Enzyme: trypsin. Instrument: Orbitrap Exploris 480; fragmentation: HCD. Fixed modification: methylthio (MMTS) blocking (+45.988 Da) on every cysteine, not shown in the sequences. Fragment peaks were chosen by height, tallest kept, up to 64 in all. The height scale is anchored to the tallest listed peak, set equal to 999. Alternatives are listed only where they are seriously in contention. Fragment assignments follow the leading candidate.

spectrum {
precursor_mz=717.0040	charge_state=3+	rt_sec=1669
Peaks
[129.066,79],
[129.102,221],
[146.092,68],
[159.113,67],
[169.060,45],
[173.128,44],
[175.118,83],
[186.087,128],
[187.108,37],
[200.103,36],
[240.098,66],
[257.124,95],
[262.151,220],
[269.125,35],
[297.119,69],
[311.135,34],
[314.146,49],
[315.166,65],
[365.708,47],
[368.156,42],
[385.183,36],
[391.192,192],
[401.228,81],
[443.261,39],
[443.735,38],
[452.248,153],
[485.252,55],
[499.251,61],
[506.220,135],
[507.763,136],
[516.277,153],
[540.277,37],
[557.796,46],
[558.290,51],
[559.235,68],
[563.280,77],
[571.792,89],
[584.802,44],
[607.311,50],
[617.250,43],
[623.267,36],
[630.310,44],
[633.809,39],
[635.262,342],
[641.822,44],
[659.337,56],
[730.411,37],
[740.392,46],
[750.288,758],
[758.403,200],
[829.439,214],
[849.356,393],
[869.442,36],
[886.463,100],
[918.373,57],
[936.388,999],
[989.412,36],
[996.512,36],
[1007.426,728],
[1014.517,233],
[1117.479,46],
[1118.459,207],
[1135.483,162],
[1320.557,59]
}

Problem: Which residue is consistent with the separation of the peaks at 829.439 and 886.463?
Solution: Delta = 57.024; match: glycine (G) (residue mass 57.021).

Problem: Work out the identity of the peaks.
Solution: y8 = 936.39, y6 = 750.29, y9 = 1007.43, y7 = 849.36, y5 = 635.26, b10 = 1014.52, y2 = 262.15, b8 = 829.44, y10-NH3 = 1118.46, b7 = 758.40, y3 = 391.19, y10 = 1135.48, b10++ = 507.76, y4 = 506.22, internal GQ = 186.09, b9 = 886.46, internal QQ = 257.12, b11++ = 571.79, y1 = 175.12, internal AG = 129.07, b11-NH3++ = 563.28, y10-H2O++ = 559.24, internal SV-CO = 159.11, b3 = 315.17, b10-NH3++ = 499.25, y12 = 1320.56, y8-H2O = 918.37, b6 = 659.34, b5 = 558.29, b12++ = 607.31, internal GQQ = 314.15, y10-H2O = 1117.48, b7-H2O = 740.39, b13-H2O++ = 641.82, y5-H2O = 617.25, b4 = 443.26, b9++ = 443.74, internal SV = 187.11, b5-H2O = 540.28, a7 = 730.41, internal AGQQ = 385.18, internal QA = 200.10, b10-H2O = 996.51, y11-H2O++ = 623.27, b9-NH3 = 869.44, y9-H2O = 989.41

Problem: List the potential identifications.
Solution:
1. KADKDTVAGQQASVDEDESR	firm, 99%

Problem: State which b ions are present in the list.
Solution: b3, b4, b5, b6, b7, b8, b9, b10, b11 and b12.

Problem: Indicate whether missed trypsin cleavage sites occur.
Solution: 2 left uncut: after K1 and K4.